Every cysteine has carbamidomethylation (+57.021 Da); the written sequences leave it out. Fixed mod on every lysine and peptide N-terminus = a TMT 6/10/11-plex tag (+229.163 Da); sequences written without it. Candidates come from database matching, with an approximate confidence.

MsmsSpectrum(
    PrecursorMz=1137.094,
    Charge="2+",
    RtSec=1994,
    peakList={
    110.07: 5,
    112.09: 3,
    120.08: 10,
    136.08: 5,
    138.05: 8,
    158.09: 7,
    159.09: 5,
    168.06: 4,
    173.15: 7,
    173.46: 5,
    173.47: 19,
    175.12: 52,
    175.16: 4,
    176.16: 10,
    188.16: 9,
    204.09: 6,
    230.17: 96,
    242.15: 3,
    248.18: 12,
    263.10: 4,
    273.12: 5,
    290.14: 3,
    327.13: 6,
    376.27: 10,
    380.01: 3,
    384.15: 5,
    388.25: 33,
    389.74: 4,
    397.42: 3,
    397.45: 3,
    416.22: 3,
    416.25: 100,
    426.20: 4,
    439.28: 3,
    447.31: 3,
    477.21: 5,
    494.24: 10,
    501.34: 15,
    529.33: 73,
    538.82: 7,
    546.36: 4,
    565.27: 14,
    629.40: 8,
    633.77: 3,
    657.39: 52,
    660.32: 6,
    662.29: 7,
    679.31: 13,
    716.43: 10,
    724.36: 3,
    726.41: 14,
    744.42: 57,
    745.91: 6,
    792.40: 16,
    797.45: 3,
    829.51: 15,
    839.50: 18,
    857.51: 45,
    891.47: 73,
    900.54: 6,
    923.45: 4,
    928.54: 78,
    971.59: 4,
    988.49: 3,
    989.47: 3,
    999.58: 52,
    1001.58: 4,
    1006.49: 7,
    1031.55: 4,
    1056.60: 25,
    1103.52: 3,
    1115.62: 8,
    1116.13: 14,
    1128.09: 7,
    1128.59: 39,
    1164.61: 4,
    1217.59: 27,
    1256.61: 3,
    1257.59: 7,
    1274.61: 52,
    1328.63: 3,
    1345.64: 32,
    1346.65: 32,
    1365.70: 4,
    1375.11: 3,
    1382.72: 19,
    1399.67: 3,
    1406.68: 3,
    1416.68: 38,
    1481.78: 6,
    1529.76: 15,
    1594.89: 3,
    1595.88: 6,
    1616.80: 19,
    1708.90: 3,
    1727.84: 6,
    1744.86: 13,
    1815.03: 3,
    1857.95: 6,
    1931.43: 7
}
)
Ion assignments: y1+ +R = 175.12 | y2+ +D = 290.14 | y4+ +GF = 494.24 | y5+ +A = 565.27 | y6+ +N = 679.31 | y7+ +L = 792.40 | y8+ +V = 891.47 | y9+ +D = 1006.49 | y11+ +PN = 1217.59 | y12+ +G = 1274.61 | y13+ +A = 1345.64 | y14+ +A = 1416.68 | y15+ +L = 1529.76 | y16+ +S = 1616.80 | y17+ +Q = 1744.86 | y18+ +I = 1857.95 | b1+ +W = 416.25 | b2+ +I = 529.33 | b3+ +Q = 657.39 | b4+ +S = 744.42 | b5+ +L = 857.51 | b6+ +A = 928.54 | b7+ +A = 999.58 | b8+ +G = 1056.60 | b11+ +PND = 1382.72 | b12+ +V = 1481.78 | y1-NH3+ = 158.09 | y2-NH3+ = 273.12 | y4-NH3+ = 477.21 | y6-NH3+ = 662.29 | y9-H2O+ = 988.49 | y9-NH3+ = 989.47 | y12-H2O+ = 1256.61 | y13-NH3+ = 1328.63 | y17-NH3+ = 1727.84 | b4-H2O+ = 726.41 | b5-H2O+ = 839.50 | b11-NH3+ = 1365.70 | a1+ = 388.25 | a2+ = 501.34 | a3+ = 629.40 | a4+ = 716.43 | a5+ = 829.51 | a6+ = 900.54 | a7+ = 971.59 | precursor-H2O++ = 1128.09 | precursor-NH3++ = 1128.59 | int. IQ = 242.15 | int. FD = 263.10 | int. PND = 327.13 | int. GPND = 384.15 | int. PNDV = 426.20 | imm R-NH3 = 112.09 | imm F = 120.08 | imm W = 159.09 | tag ion = 230.17 | y13+ isotope = 1346.65
Ranking:
#1 WIQSLAAGPNDVLNAGFDR (prob. 0.99)
Matched intensity: 84% | Bonds covered: 16 of 18 | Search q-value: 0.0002 | From protein: D-isomer specific 2-hydroxyacid dehydrogenase NAD-binding domain-containing protein (CTHT_0064520, G0SEP8) | Residues: 66-84 | Species: Chaetomium thermophilum | Observed mass: 2272.173 Da

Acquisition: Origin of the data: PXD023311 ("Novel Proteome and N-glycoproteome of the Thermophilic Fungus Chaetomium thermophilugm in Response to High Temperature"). Sample: Thermochaetoides thermophila. Recorded for this sample: strain: CGMCC 3.17990; material: mycelium; medium: CCM medium; time: 3 days growth; temperature: 30, 50 and 55 °C mixed in one TMT set; fraction: 14. The protease here was trypsin. Tandem mass spectra were obtained on Q Exactive Plus by means of HCD fragmentation.